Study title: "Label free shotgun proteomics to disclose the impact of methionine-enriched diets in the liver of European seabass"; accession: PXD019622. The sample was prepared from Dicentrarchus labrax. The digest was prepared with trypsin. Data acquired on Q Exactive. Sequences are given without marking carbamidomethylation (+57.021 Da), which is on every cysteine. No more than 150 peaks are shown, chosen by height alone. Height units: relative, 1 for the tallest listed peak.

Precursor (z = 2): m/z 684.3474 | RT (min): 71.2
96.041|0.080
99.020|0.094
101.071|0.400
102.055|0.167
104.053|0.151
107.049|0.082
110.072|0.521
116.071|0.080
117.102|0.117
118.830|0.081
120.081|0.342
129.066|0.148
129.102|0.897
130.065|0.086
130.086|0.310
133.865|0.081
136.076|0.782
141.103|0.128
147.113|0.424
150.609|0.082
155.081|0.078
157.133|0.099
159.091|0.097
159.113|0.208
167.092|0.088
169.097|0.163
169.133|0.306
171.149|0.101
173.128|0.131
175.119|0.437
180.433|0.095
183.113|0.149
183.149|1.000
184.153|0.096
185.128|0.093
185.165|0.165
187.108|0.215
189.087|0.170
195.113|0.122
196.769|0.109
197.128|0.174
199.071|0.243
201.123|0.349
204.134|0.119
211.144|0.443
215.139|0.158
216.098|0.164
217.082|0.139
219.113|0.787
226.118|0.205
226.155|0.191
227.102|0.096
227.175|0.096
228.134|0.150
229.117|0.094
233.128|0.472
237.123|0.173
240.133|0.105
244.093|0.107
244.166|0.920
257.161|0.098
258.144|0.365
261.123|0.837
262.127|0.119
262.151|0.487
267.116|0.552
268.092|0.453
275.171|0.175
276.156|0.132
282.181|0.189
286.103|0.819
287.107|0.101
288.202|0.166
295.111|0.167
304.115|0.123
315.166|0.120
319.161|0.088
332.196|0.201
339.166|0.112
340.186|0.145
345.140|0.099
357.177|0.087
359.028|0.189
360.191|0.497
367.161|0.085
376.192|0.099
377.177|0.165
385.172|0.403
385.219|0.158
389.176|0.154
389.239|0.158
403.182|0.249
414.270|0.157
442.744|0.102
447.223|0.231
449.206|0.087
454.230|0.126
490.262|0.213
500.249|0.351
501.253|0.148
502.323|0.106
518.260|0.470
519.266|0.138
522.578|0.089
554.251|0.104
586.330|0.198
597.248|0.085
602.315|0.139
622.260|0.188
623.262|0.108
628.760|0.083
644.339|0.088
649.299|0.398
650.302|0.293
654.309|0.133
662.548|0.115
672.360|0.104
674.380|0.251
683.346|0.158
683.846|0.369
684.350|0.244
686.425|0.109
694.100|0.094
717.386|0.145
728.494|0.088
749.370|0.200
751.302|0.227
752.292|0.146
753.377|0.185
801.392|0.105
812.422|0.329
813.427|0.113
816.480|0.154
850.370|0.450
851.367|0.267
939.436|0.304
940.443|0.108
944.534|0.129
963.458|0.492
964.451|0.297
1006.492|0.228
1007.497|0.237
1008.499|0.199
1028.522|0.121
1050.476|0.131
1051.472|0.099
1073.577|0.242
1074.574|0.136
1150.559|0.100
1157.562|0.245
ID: YMEQSNLLLEK (0.90)
Modified residues: none
Molecular formula: C60H98N14O20S
Matched intensity: 17%
Bonds covered: 7 of 10
Source protein: peptidylprolyl isomerase (fkbp15b, A0A8C4HT87)
Position in protein: 604-614
Assigned peaks:
129.10 y1-H2O
136.08 imm. Y
267.12 a2
147.11 y1
101.07 imm. Q
258.14 y2-H2O
130.09 y1-NH3
684.35 precursor++
1073.58 y9
295.11 b2
102.06 imm. E
389.24 y3
816.48 y7
104.05 imm. M
1074.57 y9 13C
276.16 y2
944.53 y8
502.32 y4